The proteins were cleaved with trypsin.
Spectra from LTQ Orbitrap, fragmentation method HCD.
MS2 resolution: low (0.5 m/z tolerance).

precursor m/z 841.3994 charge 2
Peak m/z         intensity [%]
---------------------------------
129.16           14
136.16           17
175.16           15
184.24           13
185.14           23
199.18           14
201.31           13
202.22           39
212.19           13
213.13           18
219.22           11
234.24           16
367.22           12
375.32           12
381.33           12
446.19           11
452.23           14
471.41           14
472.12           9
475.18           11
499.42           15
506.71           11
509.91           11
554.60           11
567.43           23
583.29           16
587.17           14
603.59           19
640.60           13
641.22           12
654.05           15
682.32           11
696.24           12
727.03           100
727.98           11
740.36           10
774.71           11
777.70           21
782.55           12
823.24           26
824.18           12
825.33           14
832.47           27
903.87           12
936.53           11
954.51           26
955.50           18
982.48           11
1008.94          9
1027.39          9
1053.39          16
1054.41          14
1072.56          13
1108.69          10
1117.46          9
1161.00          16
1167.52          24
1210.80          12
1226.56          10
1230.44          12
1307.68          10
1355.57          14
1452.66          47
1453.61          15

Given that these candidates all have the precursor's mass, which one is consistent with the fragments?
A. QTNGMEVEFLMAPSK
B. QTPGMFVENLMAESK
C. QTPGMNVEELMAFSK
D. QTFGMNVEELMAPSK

The answer is C.

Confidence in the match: almost certain
Fragment assignments:
727.03: y13(2+)
1452.66: y13
202.22: a2
832.47: p-18(2+)
954.51: y8
1167.52: y10
777.70: y14(2+)
955.50: y8 13C
213.13: b2-17
1053.39: y9
234.24: y2
583.29: y5
1453.61: y13 13C
1355.57: y12
129.16: y1-18
452.23: y4
825.33: y7
212.19: b2-18
381.33: y3
696.24: y6
1230.44: b11
367.22: b4-17
936.53: y8-18